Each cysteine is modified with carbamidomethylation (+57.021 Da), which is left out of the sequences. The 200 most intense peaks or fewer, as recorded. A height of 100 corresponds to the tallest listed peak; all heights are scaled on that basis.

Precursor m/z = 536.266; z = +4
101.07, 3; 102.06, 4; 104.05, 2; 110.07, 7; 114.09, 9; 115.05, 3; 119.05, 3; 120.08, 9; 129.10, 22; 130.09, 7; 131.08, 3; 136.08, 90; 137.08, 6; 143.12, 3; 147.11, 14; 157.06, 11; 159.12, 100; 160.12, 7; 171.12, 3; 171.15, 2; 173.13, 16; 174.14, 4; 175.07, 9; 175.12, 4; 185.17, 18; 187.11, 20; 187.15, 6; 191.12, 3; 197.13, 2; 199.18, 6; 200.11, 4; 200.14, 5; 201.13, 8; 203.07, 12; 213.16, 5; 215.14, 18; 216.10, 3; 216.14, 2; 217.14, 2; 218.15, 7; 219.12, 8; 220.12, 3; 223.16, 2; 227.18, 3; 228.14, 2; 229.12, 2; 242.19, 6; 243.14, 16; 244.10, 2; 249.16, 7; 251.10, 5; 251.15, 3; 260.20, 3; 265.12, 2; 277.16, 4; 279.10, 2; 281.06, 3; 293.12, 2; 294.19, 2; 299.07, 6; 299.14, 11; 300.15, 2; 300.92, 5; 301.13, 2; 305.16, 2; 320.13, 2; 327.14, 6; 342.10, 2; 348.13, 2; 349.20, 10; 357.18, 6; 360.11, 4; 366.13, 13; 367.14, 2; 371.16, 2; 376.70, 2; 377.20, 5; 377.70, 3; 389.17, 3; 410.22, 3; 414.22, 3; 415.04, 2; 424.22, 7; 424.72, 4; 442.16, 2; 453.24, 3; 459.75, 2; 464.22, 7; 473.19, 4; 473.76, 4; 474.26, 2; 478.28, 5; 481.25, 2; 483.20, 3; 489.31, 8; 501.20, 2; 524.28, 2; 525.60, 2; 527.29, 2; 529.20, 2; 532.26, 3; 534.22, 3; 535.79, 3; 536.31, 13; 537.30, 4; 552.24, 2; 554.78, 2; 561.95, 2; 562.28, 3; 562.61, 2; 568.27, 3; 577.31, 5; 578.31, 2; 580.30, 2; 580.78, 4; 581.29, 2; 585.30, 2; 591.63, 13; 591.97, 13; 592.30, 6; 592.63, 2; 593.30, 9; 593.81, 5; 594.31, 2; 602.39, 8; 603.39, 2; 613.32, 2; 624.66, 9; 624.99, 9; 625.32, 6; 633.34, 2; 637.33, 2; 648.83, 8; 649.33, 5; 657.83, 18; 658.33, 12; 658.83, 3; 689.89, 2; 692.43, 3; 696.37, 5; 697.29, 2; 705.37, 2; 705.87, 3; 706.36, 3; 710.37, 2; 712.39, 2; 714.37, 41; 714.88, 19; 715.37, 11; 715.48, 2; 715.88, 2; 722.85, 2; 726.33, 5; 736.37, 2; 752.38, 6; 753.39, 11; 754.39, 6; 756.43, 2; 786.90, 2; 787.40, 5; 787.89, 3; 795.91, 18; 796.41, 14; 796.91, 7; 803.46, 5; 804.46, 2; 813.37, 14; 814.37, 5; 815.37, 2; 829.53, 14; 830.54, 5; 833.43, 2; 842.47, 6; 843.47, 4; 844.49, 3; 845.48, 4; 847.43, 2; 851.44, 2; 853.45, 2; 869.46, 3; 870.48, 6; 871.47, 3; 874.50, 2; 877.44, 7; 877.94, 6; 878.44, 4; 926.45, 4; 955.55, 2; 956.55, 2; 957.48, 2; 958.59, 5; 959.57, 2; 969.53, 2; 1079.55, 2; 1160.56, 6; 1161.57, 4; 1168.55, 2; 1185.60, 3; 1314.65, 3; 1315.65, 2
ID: SVSDYYLEDDIKHIDMAK (confidence 99%)
Modifications: none
Monoisotopic mass: 2140.9987 Da
Bond coverage: 13 of 17
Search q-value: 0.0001
Observed mass: 2141.035 Da
Interpreted peaks:
* 147.11 = y1
* 218.15 = y2
* 349.20 = y3
* 464.22 = y4
* 577.31 = y5
* 714.37 = y6
* 842.47 = y7
* 955.55 = y8
* 478.28 = y8^2+
* 1185.60 = y10
* 593.30 = y10^2+
* 1314.65 = y11
* 657.83 = y11^2+
* 795.91 = y13^2+
* 877.44 = y14^2+
* 585.30 = y14^3+
* 187.11 = b2
* 389.17 = b4
* 552.24 = b5
* 129.10 = y1-18
* 130.09 = y1-17
* 200.14 = y2-18
* 201.13 = y2-17
* 527.29 = y9-17^2+
* 648.83 = y11-18^2+
* 705.37 = y12-18^2+
* 705.87 = y12-17^2+
* 786.90 = y13-18^2+
* 787.40 = y13-17^2+
* 926.45 = y15-17^2+
* 371.16 = b4-18
* 534.22 = b5-18
* 697.29 = b6-18
* 159.12 = a2
* 175.07 = internal SD-28
* 203.07 = internal SD
* 215.14 = internal LE-28
* 223.16 = internal HI-28
* 229.12 = internal DI
* 242.19 = internal IK
* 243.14 = internal LE
* 249.16 = internal YL-28
* 251.10 = internal DY-28
* 251.15 = internal HI
* 277.16 = internal YL
* 279.10 = internal DY
* 299.14 = internal YY-28
* 327.14 = internal YY
* 342.10 = internal EDD-18
* 348.13 = internal SDY-18
* 360.11 = internal EDD
* 366.13 = internal SDY
* 442.16 = internal DYY
* 473.19 = internal LEDD
* 529.20 = internal SDYY
* 102.06 = immonium E
* 104.05 = immonium M
* 110.07 = immonium H
* 136.08 = immonium Y
* 137.08 = immonium Y 13C
* 160.12 = a2 13C
* 216.14 = internal LE-28 13C
* 300.15 = internal YY-28 13C
* 367.14 = internal SDY 13C
* 578.31 = y5 13C
* 593.81 = y10^2+ 13C
* 594.31 = y10^2+ 13C2
* 649.33 = y11-18^2+ 13C
* 658.33 = y11^2+ 13C
* 658.83 = y11^2+ 13C2
* 706.36 = y12-17^2+ 13C
* 787.89 = y13-17^2+ 13C
* 796.41 = y13^2+ 13C
* 796.91 = y13^2+ 13C2
* 843.47 = y7 13C
* 877.94 = y14^2+ 13C
* 878.44 = y14^2+ 13C2
* 956.55 = y8 13C
* 1315.65 = y11 13C

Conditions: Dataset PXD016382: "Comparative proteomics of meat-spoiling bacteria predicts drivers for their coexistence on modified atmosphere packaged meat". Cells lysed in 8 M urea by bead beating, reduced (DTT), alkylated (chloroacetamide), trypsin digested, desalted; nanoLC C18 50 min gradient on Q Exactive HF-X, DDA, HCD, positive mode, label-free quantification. Experimental condition: material: bacterial cells; medium: meat simulation medium; time: exponential growth phase. Digested with trypsin. The mass spectrometer used was Q Exactive HF-X, with HCD as the fragmentation method.